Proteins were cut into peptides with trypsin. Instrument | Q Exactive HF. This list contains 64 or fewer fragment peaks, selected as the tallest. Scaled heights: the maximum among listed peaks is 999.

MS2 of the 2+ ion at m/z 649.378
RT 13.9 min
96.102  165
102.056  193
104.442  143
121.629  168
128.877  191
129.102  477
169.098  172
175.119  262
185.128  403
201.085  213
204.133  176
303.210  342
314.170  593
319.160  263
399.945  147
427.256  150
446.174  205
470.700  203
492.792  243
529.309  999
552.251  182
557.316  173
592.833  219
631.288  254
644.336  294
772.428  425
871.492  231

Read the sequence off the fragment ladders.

The precursor's neutral mass is 1296.741 Da, given m/z 649.378 and charge 2+.

From the C-terminus, the y series, with water plus one proton (19.018) as its origin:
y1 175.119: +156.101 = R
y2 303.210: +128.091 = K
y4 529.309: +226.099 = a gap that could be E + P
y5 644.336: +115.027 = D
y6 772.428: +128.092 = K
y7 871.492: +99.064 = V
How far from the last y ion to MH+? 426.26 = a gap that this step does not resolve

The b-ion series, read from the N-terminus, with a start of 1.007 (one proton):
b2 185.128: +184.121 = a gap that could be A + L/I
b3 314.170: +129.042 = E
b4 427.256: +113.086 = L/I

So far the sequence reads {184.121}ELVKD{226.099}KR, with masses in place of the unread parts. L = Leu or Ile.

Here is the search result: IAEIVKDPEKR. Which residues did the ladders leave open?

IA weighs 184.121, for the gap of 184.121.
PE weighs 226.095, for the gap of 226.099.
Its calculated mass is 1296.740 Da, and the precursor gives 1296.741.

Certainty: 99%
Annotation: 102.056 = Imm-E; 175.119 = y_1+; 185.128 = b_2+; 201.085 = internal AE; 303.210 = y_2+; 314.170 = b_3+; 427.256 = b_4+; 492.792 = y_8++; 529.309 = y_4+; 557.316 = y_9++; 592.833 = y_10++; 644.336 = y_5+; 772.428 = y_6+; 871.492 = y_7+